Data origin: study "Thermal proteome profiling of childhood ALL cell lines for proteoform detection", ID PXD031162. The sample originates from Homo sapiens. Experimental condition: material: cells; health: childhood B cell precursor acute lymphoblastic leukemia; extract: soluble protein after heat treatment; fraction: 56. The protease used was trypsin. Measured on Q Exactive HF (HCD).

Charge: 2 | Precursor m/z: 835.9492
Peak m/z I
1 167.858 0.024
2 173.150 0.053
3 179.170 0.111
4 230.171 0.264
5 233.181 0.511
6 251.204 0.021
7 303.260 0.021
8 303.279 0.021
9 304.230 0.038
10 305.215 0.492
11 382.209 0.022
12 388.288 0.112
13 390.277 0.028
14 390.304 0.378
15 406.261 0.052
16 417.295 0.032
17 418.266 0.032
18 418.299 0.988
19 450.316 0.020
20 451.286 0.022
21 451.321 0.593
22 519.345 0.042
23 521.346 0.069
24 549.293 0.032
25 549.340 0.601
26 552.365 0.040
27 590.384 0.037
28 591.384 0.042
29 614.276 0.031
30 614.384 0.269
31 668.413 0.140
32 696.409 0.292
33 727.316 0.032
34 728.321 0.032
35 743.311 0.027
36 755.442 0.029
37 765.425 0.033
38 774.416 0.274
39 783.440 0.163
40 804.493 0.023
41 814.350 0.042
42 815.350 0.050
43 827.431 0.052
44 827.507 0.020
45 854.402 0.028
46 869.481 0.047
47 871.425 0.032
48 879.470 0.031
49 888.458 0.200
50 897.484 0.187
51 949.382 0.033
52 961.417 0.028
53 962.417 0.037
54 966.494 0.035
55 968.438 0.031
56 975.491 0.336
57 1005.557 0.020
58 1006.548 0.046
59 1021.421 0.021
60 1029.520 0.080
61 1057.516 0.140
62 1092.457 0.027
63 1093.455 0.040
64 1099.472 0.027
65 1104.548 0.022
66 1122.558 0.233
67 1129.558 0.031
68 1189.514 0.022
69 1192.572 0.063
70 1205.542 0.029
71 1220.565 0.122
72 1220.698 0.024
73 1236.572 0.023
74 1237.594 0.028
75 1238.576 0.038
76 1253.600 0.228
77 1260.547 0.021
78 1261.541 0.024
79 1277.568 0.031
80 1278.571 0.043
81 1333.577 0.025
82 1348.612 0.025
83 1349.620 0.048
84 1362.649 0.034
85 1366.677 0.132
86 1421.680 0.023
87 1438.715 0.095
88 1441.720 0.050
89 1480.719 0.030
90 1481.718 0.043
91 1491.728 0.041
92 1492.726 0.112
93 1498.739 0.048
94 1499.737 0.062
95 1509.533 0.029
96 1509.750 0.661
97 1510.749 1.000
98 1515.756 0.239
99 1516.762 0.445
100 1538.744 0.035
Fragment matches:
y_1 +K(tmtpro): 451.321
y_2 +Y: 614.384
y_3 +C(cam): 774.416
y_4 +N: 888.458
y_5 +S: 975.491
y_6 +F: 1122.558
y_7 +M: 1253.600
b_1 +(tmtpro)-L: 418.299
b_2 +M: 549.340
b_3 +F: 696.409
b_4 +S: 783.440
b_5 +N: 897.484
b_6 +C(cam): 1057.516
y_4-NH3: 871.425
y_6-H2O: 1104.548
y_7-NH3: 1236.572
b_4-H2O: 765.425
b_5-H2O: 879.470
a_1: 390.304
a_2: 521.346
a_3: 668.413
a_4: 755.442
a_6: 1029.520
precursor-NH3^2: 827.431
tag ion: 305.215
Proposed sequence: (tmtpro)-LMFSNC(cam)YK(tmtpro)
Certainty: 0.99
Runners-up: none in contention
Theoretical neutral mass: 1669.8817 Da
Explained intensity: 50%
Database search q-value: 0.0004
Observed mass: 1669.884 Da
Residues the ladder does not order: none